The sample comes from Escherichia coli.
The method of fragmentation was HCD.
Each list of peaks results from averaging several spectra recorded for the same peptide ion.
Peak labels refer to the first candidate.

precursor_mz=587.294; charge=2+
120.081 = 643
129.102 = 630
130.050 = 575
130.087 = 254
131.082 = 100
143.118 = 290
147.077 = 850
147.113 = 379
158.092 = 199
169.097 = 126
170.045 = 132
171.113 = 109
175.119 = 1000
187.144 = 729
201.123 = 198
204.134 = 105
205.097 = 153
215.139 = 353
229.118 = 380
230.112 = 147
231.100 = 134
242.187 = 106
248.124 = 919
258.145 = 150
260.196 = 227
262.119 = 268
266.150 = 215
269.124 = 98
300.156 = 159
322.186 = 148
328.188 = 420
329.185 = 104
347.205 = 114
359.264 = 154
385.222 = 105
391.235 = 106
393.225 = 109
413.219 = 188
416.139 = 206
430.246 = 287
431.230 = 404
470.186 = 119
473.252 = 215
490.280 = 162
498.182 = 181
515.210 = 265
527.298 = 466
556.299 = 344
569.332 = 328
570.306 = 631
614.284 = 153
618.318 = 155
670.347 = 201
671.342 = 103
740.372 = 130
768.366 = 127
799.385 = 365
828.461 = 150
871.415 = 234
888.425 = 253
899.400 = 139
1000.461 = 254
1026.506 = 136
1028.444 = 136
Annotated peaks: y(1) (175.119), immonium F (120.081), y(6) (799.385), y(4) (556.299), b(3) (262.119), y(5) (670.347), y(1)-NH3 (158.092), internal GIE (300.156), b(2) (205.097), y(2) (322.186), y(9) (1026.506), y(5) M+1 (671.342)
Candidate: FGGIENPHFR
Estimated probability: 99%
PTMs: none
Formula: C54H76N16O14
Explained intensity: 22%
Organism: Escherichia coli